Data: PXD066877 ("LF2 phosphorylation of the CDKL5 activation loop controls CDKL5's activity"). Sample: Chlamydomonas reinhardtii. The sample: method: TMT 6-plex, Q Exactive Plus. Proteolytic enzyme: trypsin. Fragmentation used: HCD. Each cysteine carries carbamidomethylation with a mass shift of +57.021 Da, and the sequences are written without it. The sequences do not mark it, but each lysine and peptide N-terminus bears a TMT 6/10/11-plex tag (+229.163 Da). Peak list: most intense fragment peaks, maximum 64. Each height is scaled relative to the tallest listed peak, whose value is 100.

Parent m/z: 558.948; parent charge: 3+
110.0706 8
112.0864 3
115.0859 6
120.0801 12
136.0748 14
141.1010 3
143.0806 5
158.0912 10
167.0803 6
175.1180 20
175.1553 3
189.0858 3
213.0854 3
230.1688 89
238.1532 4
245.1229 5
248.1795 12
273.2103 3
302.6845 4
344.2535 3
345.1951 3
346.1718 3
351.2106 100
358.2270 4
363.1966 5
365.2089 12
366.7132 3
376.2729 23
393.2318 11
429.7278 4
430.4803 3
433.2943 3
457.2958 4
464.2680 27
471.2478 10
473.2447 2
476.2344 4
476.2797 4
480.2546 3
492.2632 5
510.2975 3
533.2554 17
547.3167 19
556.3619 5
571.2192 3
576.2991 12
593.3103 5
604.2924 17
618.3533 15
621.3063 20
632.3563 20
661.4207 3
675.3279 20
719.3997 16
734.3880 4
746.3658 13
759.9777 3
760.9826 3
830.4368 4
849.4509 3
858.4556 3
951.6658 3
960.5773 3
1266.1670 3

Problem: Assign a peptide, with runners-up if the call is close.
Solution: YAVS(ph)PETAALTSR [99%]

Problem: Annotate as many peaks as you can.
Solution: 230.1688 = tag ion | 464.2680 = b2 | 175.1180 = y1 | 632.3563 = b4-H3PO4 | 547.3167 = y5 | 719.3997 = y7 | 618.3533 = y6 | 136.0748 = immonium Y | 393.2318 = b1 | 158.0912 = y1-NH3 | 363.1966 = y3 | 245.1229 = y2-NH3 | 476.2797 = y4 | 830.4368 = y8-H2O | 112.0864 = immonium R-NH3 | 346.1718 = y3-NH3 | 858.4556 = b6-H3PO4

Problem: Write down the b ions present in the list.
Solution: b1 and b2.

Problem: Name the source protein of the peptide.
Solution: Uncharacterized protein (CHLRE_11g467582v5, A0A2K3D7C7), residues 63 to 75.

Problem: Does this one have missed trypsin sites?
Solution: Missed sites: 0.

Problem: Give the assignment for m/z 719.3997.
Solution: The peak at m/z 719.3997 is the ion y7, which here means the last 7 residues (TAALTSR), charge 1+.